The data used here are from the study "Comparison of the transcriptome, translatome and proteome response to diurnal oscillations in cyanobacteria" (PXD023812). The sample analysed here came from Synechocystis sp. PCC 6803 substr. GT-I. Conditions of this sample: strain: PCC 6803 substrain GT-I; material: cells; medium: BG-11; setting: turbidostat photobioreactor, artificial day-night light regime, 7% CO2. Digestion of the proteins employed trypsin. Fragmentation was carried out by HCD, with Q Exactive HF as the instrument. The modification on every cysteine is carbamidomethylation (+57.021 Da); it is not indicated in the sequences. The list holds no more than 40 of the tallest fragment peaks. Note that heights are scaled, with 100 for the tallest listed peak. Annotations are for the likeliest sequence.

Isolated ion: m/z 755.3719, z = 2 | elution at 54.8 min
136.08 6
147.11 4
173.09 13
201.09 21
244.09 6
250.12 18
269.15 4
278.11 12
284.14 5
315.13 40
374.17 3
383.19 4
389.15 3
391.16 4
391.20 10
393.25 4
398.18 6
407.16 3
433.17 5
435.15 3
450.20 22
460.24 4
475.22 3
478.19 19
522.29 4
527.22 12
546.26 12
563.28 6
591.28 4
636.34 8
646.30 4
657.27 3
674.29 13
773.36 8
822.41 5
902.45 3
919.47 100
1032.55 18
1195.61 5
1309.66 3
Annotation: imm(Y) = 136.08 | y1+ = 147.11 | a2+ = 173.09 | b2+ = 201.09 | int. EN = 244.09 | int. NY-CO = 250.12 | int. NY = 278.11 | int. PW = 284.14 | b3+ = 315.13 | int. ENY-H2O = 389.15 | int. NEF = 391.16 | int. NYL = 391.20 | y3+ = 393.25 | int. PWN = 398.18 | int. ENY = 407.16 | a4+ = 450.20 | y7++ = 460.24 | b4+ = 478.19 | y4+ = 522.29 | int. PWNE = 527.22 | a5+ = 563.28 | b5+ = 591.28 | y5+ = 636.34 | int. PWNEF = 674.29 | int. PWNEFV = 773.36 | y6+ = 822.41 | y7-NH3+ = 902.45 | y7+ = 919.47 | y8+ = 1032.55 | y9+ = 1195.61 | y10+ = 1309.66
Match: AENYLPWNEFVK
Match confidence: very strong
Mods: none | Calculated monoisotopic mass: 1508.7300 Da | Precursor mass error: -0.5 ppm | Matched intensity: 91% | Bonds covered: 9 of 11 | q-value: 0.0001 | Precursor neutral mass: 1508.729 Da | Stretches of unproven order: A1-E2, F10-V11